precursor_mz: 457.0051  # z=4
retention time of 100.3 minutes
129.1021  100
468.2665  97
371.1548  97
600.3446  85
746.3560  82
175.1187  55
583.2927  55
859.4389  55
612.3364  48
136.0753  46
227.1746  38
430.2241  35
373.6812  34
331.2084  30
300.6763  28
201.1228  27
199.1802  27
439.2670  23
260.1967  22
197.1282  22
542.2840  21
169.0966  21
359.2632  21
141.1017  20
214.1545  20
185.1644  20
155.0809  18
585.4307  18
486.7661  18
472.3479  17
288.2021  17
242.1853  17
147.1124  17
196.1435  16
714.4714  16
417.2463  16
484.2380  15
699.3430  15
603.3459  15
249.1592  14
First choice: LKPASDIQILYDHGVR
Probability correct: 99%
PTMs: none
Formula: C82H133N23O24
Precursor error: +1.0 ppm
Explained intensity: 62%
Species: Saccharomyces cerevisiae
Stretches of unproven order: L1-K2, P3-S5, I7-Q8, G14-V15
Peak annotations: y1 = 175.1187, y3 = 331.2084, y4 = 468.2665, y5 = 583.2927, y6 = 746.3560, y6^2 = 373.6812, y7 = 859.4389, y7^2 = 430.2241, y8^2 = 486.7661, b2 = 242.1853, b5^2 = 249.1592, b6 = 612.3364, y9-NH3^2 = 542.2840, b4-NH3^2 = 197.1282, internal-PA-CO = 141.1017, internal-PA = 169.0966, internal-IL-CO = 199.1802, internal-IL = 227.1746, internal-PASD = 371.1548, internal-PASDI = 484.2380, immonium Y = 136.0753

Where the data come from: organism=Saccharomyces cerevisiae. Sample details: material: whole cell lysate, affinity pulldown eluate; medium: YPD; time: mid-exponential phase. Digestion enzyme: trypsin. Mass spectrometer: Q Exactive.